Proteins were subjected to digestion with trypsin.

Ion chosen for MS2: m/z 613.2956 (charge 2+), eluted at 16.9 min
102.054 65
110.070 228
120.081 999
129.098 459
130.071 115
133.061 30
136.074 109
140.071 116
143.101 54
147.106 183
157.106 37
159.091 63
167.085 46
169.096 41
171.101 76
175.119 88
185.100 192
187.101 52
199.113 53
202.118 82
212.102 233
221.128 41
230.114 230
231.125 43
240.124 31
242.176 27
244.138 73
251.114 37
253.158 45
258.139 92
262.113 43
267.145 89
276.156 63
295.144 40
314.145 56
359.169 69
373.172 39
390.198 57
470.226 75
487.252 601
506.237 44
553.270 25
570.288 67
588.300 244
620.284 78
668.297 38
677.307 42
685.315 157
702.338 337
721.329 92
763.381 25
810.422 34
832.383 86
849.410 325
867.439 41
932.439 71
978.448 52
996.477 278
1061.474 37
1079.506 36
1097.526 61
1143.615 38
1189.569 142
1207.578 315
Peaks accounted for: Imm-F 120.08 | y4 487.25 | y6 702.34 | y7 849.41 | y8 996.48 | y5 588.30 | b2-H2O 212.10 | b2 230.11 | y6-NH3 685.32 | b6-H2O 721.33 | y7-NH3 832.38 | a2 202.12 | b5-H2O 620.28 | y4-NH3 470.23 | b3-H2O 359.17 | y5-H2O 570.29 | Imm-E 102.05 | y2 276.16 | y9 1097.53 | y3 390.20 | b4-H2O 506.24 | int. FF 295.14 | y3-NH3 373.17 | b9-H2O 1061.47 | y9-H2O 1079.51
Leading candidate: QTFFNTPNEK - confident
Modifications: none
Error: -0.7 ppm
Explained intensity: 57%
Bonds covered: 8 of 9
Observed mass: 1224.577 Da
Order taken from the database: E9-K10